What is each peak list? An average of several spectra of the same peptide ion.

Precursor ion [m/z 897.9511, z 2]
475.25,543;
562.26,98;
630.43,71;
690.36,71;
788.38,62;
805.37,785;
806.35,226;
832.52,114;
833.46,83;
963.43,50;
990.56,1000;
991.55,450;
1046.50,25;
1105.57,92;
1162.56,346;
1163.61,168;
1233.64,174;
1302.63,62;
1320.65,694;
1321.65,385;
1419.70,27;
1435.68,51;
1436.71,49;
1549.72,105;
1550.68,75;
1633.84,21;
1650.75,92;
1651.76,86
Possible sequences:
* [+144.1021]-TNDSAGDGTTTASILAR: 99%
Mods: an iTRAQ 4-plex tag on the N-terminus
Elemental formula: C69[13C]3H123N22[15N]O30
Theoretical neutral mass: 1793.8877 Da
Cleavages seen: 9 of 16
From protein: Chaperonin 60 subunit alpha 1, chloroplastic (CPN60A1, P21238)
Peak identities:
990.56	y10
805.37	b7
1320.65	y14
475.25	b3
991.55	y10 iso1
1321.65	y14 iso1
1162.56	y12
806.35	b7 iso1
1233.64	y13
1163.61	y12 iso1
832.52	y8
1549.72	y16 or b15
562.26	b4
1105.57	y11
630.43	y6
690.36	b6
1302.63	y14-18
788.38	b7-17
1435.68	y15
963.43	b9
1436.71	b14
1419.70	b14-17
1046.50	b10-18

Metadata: The sample comes from Arabidopsis thaliana. The fragments were produced by CID. Low-resolution MS/MS; allow 0.5 m/z on fragment masses.